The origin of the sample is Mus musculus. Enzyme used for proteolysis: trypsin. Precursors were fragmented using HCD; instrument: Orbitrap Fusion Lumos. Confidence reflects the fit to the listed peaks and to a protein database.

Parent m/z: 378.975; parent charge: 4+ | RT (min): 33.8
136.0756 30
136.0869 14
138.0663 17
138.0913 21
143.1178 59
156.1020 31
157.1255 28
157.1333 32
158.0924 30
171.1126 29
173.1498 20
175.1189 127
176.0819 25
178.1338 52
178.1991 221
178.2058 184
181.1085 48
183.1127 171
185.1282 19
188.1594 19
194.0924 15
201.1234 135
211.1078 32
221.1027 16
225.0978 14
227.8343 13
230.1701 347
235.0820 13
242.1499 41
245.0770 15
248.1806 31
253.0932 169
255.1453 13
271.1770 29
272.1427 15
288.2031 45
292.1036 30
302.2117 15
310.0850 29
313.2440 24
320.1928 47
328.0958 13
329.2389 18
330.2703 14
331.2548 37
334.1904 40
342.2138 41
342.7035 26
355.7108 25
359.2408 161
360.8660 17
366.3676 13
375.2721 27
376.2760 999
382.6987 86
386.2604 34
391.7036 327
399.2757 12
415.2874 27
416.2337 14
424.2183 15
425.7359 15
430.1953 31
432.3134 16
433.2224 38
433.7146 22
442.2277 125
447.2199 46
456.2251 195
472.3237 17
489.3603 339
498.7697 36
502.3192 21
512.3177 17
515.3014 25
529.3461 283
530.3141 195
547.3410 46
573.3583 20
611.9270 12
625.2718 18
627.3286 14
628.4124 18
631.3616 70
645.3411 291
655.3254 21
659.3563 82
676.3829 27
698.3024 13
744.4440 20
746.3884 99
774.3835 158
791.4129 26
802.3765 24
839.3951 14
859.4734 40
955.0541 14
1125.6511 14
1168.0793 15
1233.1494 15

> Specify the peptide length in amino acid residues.
It contains 9 residues.

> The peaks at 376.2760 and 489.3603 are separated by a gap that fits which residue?
The observed gap, 113.0843, agrees with the residue mass of leucine or isoleucine (L/I), 113.0841.

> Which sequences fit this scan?
HDGK[+229.1629]DEIIK[+229.1629], very strong

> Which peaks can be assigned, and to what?
376.28 → y1+
489.36 → y2+
253.09 → b2+
334.19 → b4++
391.70 → b5++
456.23 → b6++
235.08 → b2-H2O+
292.10 → b3-H2O+
382.70 → b5-H2O++
447.22 → b6-H2O++
225.10 → a2+
530.31 → DGK[+229.1629] internal
645.34 → DGK[+229.1629]D internal
659.36 → GK[+229.1629]DE internal
230.17 → tag ion

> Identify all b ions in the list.
b2, b4, b5 and b6.

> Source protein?
Cytoplasmic FMR1-interacting protein 1 (Cyfip1, Q7TMB8), residues 1189 to 1197.

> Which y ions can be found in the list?
y1 and y2.

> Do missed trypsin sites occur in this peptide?
Missed after K4; count 1.